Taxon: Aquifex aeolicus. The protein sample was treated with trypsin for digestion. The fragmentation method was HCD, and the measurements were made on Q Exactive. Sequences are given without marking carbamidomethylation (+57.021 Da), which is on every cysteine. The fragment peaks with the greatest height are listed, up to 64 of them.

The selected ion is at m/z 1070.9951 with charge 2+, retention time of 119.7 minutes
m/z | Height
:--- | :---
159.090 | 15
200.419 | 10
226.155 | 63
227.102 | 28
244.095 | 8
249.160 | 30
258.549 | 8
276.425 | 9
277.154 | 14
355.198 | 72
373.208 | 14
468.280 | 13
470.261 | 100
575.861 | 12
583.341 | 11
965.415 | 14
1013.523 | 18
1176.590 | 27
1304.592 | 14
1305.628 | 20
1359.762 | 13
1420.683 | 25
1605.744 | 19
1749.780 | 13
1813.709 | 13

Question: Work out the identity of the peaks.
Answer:
373.21  y3
470.26  y4
583.34  y5
1013.52  y9
1176.59  y10
1305.63  y11
1605.74  y13
1749.78  y15
277.15  b2
965.42  b8
227.10  y2-H2O
355.20  y3-H2O
249.16  a2
226.16  int(PK)
468.28  int(LPKE)
159.09  imm(W)

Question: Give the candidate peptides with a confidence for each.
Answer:
- LYDGSWNEYSQTNLPKEP: 99%